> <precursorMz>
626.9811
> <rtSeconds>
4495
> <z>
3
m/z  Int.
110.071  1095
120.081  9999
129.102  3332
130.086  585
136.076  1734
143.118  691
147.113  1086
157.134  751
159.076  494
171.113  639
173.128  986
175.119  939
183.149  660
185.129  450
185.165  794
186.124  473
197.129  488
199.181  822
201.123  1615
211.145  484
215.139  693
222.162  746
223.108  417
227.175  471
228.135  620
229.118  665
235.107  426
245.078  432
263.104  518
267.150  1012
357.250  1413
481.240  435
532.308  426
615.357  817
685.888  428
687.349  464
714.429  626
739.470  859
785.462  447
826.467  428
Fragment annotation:
| m/z | ion |
|---|---|
| 175.119 | y1 +R |
| 615.357 | y5 |
| 714.429 | y6 +V |
| 785.462 | y7 +A |
| 245.078 | b2 +ED |
| 120.081 | imm F |
ID: EDIFALEM(+15.99)EAVQQALR (confidence 90%)
Mods: oxidation on M8; Monoisotopic mass: 1877.9193 Da; Precursor error: +1.1 ppm; Intensity explained: 33%; Bonds covered: 5 of 15; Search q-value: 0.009; Neutral mass: 1877.921 Da; Residues whose order the peaks leave open: E1-D2, I3-E9, Q12-L15

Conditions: Digestion: trypsin. The mass spectrometer used was Orbitrap Exploris 480, with HCD as the fragmentation method.